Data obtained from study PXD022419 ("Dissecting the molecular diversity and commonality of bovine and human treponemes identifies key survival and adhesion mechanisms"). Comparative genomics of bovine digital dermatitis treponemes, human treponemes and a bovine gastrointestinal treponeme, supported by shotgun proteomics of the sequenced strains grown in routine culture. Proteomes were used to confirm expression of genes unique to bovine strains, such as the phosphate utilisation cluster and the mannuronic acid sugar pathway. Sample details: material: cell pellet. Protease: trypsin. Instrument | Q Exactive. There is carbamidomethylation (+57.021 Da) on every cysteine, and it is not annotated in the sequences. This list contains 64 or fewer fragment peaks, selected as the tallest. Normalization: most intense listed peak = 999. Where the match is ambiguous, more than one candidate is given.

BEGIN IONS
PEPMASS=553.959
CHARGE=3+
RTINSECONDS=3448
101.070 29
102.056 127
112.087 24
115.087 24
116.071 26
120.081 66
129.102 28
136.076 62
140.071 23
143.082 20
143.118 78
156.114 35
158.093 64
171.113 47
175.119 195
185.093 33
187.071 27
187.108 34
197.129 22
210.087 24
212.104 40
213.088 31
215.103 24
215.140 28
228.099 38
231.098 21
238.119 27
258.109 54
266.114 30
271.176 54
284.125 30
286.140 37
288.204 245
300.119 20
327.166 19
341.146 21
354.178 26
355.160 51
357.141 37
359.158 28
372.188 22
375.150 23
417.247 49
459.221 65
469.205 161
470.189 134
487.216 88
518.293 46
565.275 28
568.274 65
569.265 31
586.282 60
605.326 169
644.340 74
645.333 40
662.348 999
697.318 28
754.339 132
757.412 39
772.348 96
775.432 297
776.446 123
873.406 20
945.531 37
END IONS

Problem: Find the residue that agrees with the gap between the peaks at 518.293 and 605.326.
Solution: A gap of 87.033 fits serine (S), residue mass 87.032.

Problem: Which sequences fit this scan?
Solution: QTAADVEGILGSTELR
Confidence: 99%
Lower-ranked matches: -

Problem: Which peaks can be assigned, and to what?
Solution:
m/z 662.35: y6+
m/z 775.43: y7+
m/z 288.20: y2+
m/z 175.12: y1+
m/z 605.33: y5+
m/z 469.21: b5-H2O+
m/z 470.19: b5-NH3+
m/z 754.34: b8-H2O+
m/z 102.06: Imm-E
m/z 772.35: b8+
m/z 487.22: b5+
m/z 143.12: int GI-CO
m/z 644.34: y6-H2O+
m/z 568.27: b6-H2O+
m/z 459.22: a5+
m/z 158.09: y1-NH3+
m/z 586.28: b6+
m/z 271.18: y2-NH3+
m/z 258.11: int AAD
m/z 355.16: b4-NH3+
m/z 417.25: y3+
m/z 171.11: int GI
m/z 518.29: y4+
m/z 212.10: b2-H2O+
m/z 286.14: int ADV
m/z 945.53: y9+
m/z 187.11: int DV-CO
m/z 213.09: b2-NH3+
m/z 284.13: b3-NH3+
m/z 101.07: a1+
m/z 359.16: int TAAD
m/z 697.32: b7-H2O+
m/z 187.07: int AD
m/z 354.18: b4-H2O+
m/z 115.09: int AA-CO
m/z 112.09: Imm-R-NH3
m/z 215.10: int DV
m/z 375.15: int GSTE
m/z 372.19: b4+
m/z 231.10: int TE
m/z 143.08: int AA

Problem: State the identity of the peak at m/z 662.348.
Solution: The peak at m/z 662.348 is assigned to y6+, which represents the last 6 residues (GSTELR), charge 1+.

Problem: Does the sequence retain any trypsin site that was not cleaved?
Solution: There are none.